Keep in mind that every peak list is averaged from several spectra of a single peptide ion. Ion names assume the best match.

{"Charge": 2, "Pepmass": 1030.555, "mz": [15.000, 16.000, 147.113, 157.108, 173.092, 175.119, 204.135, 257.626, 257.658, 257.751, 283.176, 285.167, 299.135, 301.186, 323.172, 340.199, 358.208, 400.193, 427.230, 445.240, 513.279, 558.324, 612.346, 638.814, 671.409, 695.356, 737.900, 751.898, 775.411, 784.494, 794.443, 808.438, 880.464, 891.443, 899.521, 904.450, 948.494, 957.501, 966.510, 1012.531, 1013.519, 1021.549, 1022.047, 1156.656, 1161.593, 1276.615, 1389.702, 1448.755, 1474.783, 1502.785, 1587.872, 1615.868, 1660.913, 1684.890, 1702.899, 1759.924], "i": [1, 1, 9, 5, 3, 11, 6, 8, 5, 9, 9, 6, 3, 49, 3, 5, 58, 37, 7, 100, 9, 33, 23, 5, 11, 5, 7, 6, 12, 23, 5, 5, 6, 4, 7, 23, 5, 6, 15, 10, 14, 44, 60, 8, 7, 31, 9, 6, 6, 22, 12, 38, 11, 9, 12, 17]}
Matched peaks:
mz,ion
147.113,y1 +K
204.135,y2 +G
301.186,y3 +P
358.208,y4 +G
445.240,y5 +S
558.324,y6 +I
671.409,y7 +L
784.494,y8 +L
899.521,y9 +D
1156.656,y11 +KE
1448.755,y13 +YE
1660.913,y15 +LV
285.167,b2 +RQ
400.193,b3 +D
513.279,b4 +L
612.346,b5 +V
775.411,b6 +Y
904.450,b7 +E
1161.593,b9 +KE
1276.615,b10 +D
638.814,b10^2
1389.702,b11 +L
695.356,b11^2
1502.785,b12 +L
751.898,b12^2
1615.868,b13 +I
808.438,b13^2
1702.899,b14 +S
1759.924,b15 +G
880.464,b15^2
957.501,b17^2 +PG
283.176,y3-18
340.199,y4-18
427.230,y5-18
1684.890,b14-18
948.494,b17-18^2
1474.783,a12
1587.872,a13
1021.549,precursor-18^2
1022.047,precursor-17^2
299.135,internal SGPG
ID: RQDLVYEKEDLLISGPGK [0.99]
PTMs: none | Elemental formula: C91H150N24O30 | Matched intensity: 88% | Bonds covered: 15 of 17 | Protein's organism: Escherichia coli

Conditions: Species: Escherichia coli. Note that fragmentation was by HCD.